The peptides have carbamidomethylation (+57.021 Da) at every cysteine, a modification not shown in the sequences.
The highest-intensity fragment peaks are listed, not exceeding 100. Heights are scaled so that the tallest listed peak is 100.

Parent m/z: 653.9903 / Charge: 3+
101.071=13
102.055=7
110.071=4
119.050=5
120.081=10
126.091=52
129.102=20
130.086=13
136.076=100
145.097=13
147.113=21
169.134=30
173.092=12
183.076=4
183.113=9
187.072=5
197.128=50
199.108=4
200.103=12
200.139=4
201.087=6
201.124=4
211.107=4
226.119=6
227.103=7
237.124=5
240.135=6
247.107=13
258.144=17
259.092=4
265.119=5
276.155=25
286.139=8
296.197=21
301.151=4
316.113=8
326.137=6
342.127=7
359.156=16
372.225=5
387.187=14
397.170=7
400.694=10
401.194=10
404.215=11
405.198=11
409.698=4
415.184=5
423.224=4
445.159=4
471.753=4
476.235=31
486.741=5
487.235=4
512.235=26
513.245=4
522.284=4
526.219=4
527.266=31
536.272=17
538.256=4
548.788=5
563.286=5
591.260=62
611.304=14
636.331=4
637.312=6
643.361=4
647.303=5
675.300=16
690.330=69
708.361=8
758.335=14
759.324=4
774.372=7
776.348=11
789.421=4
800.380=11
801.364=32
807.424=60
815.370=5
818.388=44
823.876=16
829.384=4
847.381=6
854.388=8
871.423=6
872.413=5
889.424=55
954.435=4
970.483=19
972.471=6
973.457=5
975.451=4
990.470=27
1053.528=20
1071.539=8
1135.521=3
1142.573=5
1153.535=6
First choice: VPVPEDK[Acetyl]YTAQVDAEEK
How sure: 98%
Could also be: n/a
Modifications: acetylation on K7; Calculated monoisotopic mass: 1958.9473 Da; Matched intensity: 83%; Cleavages seen: 13 of 16; From protein: ATP synthase peripheral stalk subunit d, mitochondrial (ATP5PD, O75947); Location: 79-95; Organism: Homo sapiens; Residues whose order the peaks leave open: V1-P2, P4-D6
Annotated peaks: 101.071 = Q immonium, 102.055 = E immonium, 126.091 = K(ac)-17 immonium, 129.102 = y1-18, 130.086 = y1-17, 136.076 = Y immonium, 145.097 = int TA-28, 147.113 = y1, 169.134 = a2, 173.092 = int TA, 183.076 = int AE-18, 187.072 = int DA, 197.128 = b2, 199.108 = int PE-28, 200.103 = int AQ, 201.087 = int AE, 227.103 = int PE, 237.124 = int YT-28, 247.107 = int YT-18, 258.144 = y2-18, 259.092 = int EE, 265.119 = int YT, 276.155 = y2, 286.139 = int DK[Acetyl], 296.197 = b3, 301.151 = int TAQ, 316.113 = int DAE, 342.127 = int PED, 387.187 = y3-18, 397.170 = int EDK[Acetyl]-18, 400.694 = y7-18^2+, 401.194 = y7-18^2+ iso1, 404.215 = b7^2+, 405.198 = y3, 409.698 = y7^2+, 415.184 = int EDK[Acetyl], 423.224 = int PVPE, 445.159 = int DAEE, 476.235 = y4, 512.235 = int PEDK[Acetyl], 527.266 = b9-18^2+, 536.272 = b9^2+, 591.260 = y5, 637.312 = b6, 675.300 = int PEDK[Acetyl]Y, 690.330 = y6, 776.348 = int PEDK[Acetyl]YT, 800.380 = y7-18, 801.364 = y7-17, 807.424 = b7, 818.388 = y7, 823.876 = y14-18^2+, 889.424 = y8, 970.483 = b8, 972.471 = y9-18, 990.470 = y9, 1053.528 = b9-18, 1071.539 = b9, 1135.521 = y10-18, 1142.573 = b10, 1153.535 = y10

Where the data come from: The biological source of the sample is Homo sapiens. Recorded for this sample: method: Q Exactive, LC-MS/MS. Proteins were proteolysed with trypsin. The peptide ions were fragmented by HCD.